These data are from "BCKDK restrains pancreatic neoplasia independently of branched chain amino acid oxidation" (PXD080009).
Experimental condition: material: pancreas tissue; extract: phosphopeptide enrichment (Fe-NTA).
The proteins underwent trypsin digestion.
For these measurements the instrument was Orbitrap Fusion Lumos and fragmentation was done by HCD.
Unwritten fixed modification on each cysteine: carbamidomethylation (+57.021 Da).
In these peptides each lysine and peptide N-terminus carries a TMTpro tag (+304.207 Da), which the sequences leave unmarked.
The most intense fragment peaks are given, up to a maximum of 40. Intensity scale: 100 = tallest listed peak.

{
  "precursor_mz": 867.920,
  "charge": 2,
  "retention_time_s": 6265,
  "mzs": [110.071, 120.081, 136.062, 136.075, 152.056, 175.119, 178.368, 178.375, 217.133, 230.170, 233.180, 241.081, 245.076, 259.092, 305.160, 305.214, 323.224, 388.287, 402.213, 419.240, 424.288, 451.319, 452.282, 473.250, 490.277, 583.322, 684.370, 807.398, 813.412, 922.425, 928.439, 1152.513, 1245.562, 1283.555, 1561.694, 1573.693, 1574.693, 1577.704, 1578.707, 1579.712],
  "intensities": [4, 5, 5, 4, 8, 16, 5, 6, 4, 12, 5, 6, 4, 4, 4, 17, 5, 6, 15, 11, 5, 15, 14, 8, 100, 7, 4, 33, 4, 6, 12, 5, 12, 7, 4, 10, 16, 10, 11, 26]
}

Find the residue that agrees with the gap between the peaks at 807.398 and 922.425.
Between the peaks lies a gap of 115.027, matching aspartate (D), for which the residue mass is 115.027.

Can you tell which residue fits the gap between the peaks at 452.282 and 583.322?
The gap amounts to 131.040; the matching residue is methionine (M) at residue mass 131.040.

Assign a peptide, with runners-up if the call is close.
FMTEDTTDAPFR, probability 99%

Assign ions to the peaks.
120.081 -> immonium F, 175.119 -> y1+, 245.076 -> int ED, 305.160 -> y2-NH3+, 305.214 -> whole tag, 402.213 -> y3-NH3+, 419.240 -> y3+, 424.288 -> a1+, 452.282 -> b1+, 473.250 -> y4-NH3+, 490.277 -> y4+, 583.322 -> b2+, 684.370 -> b3+, 807.398 -> y7+, 813.412 -> b4+, 922.425 -> y8+, 928.439 -> b5+, 1152.513 -> y10+, 1245.562 -> b8+, 1283.555 -> y11+

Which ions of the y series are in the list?
y1, y3, y4, y7, y8, y10 and y11.

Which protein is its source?
Leukocyte elastase inhibitor A (Serpinb1a, Q9D154), residues 175 to 186.

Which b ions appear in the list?
b1, b2, b3, b4, b5 and b8.

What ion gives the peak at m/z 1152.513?
The peak at m/z 1152.513 is y10+: the last 10 residues (TEDTTDAPFR), charge 1+.